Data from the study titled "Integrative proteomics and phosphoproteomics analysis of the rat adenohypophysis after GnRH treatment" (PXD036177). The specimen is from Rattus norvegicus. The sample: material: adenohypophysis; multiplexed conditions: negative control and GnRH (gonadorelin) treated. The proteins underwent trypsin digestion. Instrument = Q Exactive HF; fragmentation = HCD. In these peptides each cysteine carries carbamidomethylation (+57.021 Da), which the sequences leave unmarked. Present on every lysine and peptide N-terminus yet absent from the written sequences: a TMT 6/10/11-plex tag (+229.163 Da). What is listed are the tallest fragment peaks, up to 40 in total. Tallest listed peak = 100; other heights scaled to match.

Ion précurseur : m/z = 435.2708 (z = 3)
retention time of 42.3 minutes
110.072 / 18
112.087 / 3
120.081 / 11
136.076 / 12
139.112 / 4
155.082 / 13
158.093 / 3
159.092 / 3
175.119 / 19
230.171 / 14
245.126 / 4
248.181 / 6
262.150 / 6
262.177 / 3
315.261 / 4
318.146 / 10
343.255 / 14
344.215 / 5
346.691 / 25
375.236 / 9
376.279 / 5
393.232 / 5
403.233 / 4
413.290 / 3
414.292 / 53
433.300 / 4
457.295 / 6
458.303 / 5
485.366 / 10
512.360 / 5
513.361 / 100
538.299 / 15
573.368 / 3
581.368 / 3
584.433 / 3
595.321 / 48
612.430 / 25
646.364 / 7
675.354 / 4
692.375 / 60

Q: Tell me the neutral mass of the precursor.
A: Applying (m/z − 1.00728) × 3 yields 1302.791 Da.

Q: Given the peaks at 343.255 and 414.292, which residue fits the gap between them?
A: Delta = 71.037; match: alanine (A) (residue mass 71.037).

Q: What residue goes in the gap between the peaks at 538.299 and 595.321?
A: Here the gap is 57.022, a match for glycine (G) with its residue mass of 57.021.

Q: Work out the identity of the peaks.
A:
175.119 → y1
262.150 → y2
375.236 → y3
538.299 → y4
595.321 → y5
692.375 → y6
346.691 → y6^2
343.255 → b1
414.292 → b2
513.361 → b3
612.430 → b4
158.093 → y1-17
245.126 → y2-17
675.354 → y6-17
315.261 → a1
485.366 → a3
584.433 → a4
155.082 → int. PG
318.146 → int. PGY
112.087 → imm R-17
136.076 → imm Y
230.171 → whole tag

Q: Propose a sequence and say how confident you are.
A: IAVVPGYISR
Est. probability: 99%